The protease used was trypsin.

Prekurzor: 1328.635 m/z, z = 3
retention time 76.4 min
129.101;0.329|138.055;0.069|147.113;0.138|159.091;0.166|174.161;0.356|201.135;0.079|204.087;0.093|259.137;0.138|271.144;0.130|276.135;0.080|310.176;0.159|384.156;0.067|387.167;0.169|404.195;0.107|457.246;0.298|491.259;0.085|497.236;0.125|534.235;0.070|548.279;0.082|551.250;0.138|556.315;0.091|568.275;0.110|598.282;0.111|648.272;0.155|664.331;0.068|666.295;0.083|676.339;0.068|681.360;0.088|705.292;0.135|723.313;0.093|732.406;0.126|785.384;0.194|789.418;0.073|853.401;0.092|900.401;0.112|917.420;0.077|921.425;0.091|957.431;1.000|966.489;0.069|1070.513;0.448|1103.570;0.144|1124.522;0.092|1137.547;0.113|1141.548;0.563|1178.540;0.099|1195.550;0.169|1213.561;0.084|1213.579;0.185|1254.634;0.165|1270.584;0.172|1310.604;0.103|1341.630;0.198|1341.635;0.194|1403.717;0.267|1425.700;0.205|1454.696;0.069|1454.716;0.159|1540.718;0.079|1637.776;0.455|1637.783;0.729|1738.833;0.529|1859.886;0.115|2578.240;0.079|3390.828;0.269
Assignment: QFQFDGPPPQAGAIYANGWSITPDGNLAIGDNDVFYK
Probability: 99%
Mods: none; Calculated mass: 3982.8802 Da; Explained intensity: 67%; Cleavages seen: 24 of 36; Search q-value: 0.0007; Neutral mass: 3982.883 Da
Peak annotations:
m/z 957.431: y8
m/z 1637.783: y15
m/z 1141.548: y10
m/z 1738.833: y16
m/z 1070.513: y9
m/z 129.101: y1-H2O
m/z 457.246: y3
m/z 1425.700: y13
m/z 1341.630: b13
m/z 785.384: y6
m/z 1270.584: b12
m/z 1195.550: b11-H2O
m/z 387.167: b3-NH3
m/z 159.091: imm(W)
m/z 1254.634: y11
m/z 1454.716: b14
m/z 310.176: y2
m/z 648.272: b5-H2O
m/z 147.113: y1
m/z 705.292: b6-H2O
m/z 497.236: internal PDGNL
m/z 1859.886: b18
m/z 900.401: y7
m/z 568.275: internal PDGNLA
m/z 404.195: b3
m/z 723.313: b6
m/z 1124.522: b10-H2O
m/z 556.315: y4
m/z 491.259: internal PPPQA
m/z 1213.561: b11
m/z 666.295: b5
m/z 548.279: internal PPPQAG
m/z 276.135: b2
m/z 1540.718: y14
m/z 917.420: b8
m/z 534.235: b4-NH3
m/z 676.339: y12-NH3²⁺